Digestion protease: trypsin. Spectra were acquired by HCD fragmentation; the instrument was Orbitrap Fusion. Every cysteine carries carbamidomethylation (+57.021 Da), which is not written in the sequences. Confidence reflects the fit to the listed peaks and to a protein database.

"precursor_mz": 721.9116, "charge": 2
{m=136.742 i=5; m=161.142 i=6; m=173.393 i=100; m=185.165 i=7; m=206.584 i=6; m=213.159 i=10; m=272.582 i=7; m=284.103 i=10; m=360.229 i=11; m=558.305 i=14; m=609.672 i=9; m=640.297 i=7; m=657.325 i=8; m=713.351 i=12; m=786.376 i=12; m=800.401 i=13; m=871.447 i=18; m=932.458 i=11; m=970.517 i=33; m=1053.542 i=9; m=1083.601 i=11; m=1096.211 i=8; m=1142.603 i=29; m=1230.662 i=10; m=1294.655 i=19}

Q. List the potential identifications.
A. VLFIVANQPWQK (confident, 99%)

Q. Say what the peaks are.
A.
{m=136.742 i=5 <none>; m=161.142 i=6 <none>; m=173.393 i=100 <none>; m=185.165 i=7 <a2>; m=206.584 i=6 <none>; m=213.159 i=10 <b2>; m=272.582 i=7 <none>; m=284.103 i=10 <none>; m=360.229 i=11 <b3>; m=558.305 i=14 <y4>; m=609.672 i=9 <none>; m=640.297 i=7 <none>; m=657.325 i=8 <none>; m=713.351 i=12 <none>; m=786.376 i=12 <none>; m=800.401 i=13 <y6>; m=871.447 i=18 <y7>; m=932.458 i=11 <none>; m=970.517 i=33 <y8>; m=1053.542 i=9 <none>; m=1083.601 i=11 <y9>; m=1096.211 i=8 <none>; m=1142.603 i=29 <none>; m=1230.662 i=10 <y10>; m=1294.655 i=19 <none>}

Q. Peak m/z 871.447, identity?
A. The ion y7 accounts for m/z 871.447: the last 7 residues (ANQPWQK), charge 1+.